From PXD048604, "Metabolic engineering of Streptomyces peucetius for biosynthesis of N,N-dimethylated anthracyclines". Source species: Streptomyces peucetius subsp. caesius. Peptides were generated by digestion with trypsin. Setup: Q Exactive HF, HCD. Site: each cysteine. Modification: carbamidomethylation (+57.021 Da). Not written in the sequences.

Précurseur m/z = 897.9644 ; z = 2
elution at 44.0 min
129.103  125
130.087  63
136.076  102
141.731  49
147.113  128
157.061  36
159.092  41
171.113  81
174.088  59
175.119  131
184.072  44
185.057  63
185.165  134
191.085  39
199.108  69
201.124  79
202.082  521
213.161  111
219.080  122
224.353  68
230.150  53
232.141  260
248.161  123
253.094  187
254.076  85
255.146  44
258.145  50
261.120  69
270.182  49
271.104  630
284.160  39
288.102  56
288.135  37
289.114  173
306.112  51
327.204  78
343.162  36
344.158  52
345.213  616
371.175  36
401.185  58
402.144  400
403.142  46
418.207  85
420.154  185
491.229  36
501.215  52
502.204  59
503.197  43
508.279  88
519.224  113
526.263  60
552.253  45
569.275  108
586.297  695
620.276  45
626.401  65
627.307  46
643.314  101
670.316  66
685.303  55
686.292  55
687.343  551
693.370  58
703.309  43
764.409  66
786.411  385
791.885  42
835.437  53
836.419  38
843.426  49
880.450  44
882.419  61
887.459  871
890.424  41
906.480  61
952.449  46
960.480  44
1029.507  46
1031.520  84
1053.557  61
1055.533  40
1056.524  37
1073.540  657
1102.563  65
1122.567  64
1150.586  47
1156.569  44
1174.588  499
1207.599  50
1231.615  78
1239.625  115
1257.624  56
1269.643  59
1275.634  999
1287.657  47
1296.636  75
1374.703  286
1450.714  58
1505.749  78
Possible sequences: {"LVGTQGHAAAFSFYPTK": "99%"}
Chemical formula: C84H123N21O23
Calculated monoisotopic mass: 1793.9101 Da
Precursor mass error: +2.3 ppm
Species: Streptomyces peucetius
Residues the ladder does not order: L1-V2, T4-Q5, S12-F13
Assignments: y3 = 345.213; a2 = 185.165; y1 = 147.113; y1-H2O = 129.103; y2 = 248.161; y11 = 1239.625; b2 = 213.161; Y immonium = 136.076; y4 = 508.279; y9 = 1031.520; y3-H2O = 327.204; y12 = 1296.636; b8 = 764.409; y10 = 1102.563; b12-H2O = 1122.567; y1-NH3 = 130.087; b10 = 906.480; b11 = 1053.557; b13-H2O = 1269.643; b7 = 693.370; b14 = 1450.714; b9 = 835.437; y2-H2O = 230.150; b3 = 270.182; b13 = 1287.657; y8 = 960.480; y15(2+) = 791.885